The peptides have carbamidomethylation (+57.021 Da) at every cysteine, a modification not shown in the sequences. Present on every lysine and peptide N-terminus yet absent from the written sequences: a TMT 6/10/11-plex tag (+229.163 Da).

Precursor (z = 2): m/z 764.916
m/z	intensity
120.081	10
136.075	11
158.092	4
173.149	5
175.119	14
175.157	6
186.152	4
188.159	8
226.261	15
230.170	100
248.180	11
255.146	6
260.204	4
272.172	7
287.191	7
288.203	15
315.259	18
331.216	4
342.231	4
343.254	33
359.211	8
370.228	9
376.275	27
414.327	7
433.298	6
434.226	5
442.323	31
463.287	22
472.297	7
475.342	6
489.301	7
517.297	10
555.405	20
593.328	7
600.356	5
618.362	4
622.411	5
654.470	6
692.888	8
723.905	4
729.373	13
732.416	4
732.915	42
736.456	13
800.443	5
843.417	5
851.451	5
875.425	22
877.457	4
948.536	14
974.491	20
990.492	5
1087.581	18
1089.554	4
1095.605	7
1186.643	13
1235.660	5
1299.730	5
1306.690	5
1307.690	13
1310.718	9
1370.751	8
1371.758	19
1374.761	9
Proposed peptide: GM[Oxidation]FPDNFVK [90%]
Molecular formula: C65[13C]8H111N13[15N]2O18S | Theoretical neutral mass: 1527.8161 Da | Explained intensity: 37% | Cleavages seen: 7 of 8 | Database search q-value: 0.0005 | Protein match: CD2-associated protein (CD2AP, Q9Y5K6) | Position in protein: 47-55
Assignments:
ion	m/z
immonium F	120.081
intact tag	230.170
b1	287.191
b2-CH4SO	370.228
y1	376.275
b2	434.226
y2	475.342
b3-CH4SO	517.297
y3	622.411
b5-CH4SO	729.373
parent-CH4SO^2	732.915
y4	736.456
b6-CH4SO	843.417
y6	948.536
b7-CH4SO	990.492
b8-CH4SO	1089.554
y7	1095.605

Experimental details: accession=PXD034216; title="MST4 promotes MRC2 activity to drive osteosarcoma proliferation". The material is from Homo sapiens. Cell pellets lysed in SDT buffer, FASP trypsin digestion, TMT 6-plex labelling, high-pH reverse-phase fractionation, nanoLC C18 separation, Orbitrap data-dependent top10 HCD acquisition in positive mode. The peptides result from digestion with trypsin. Instrument: Orbitrap Fusion (fragmentation by HCD).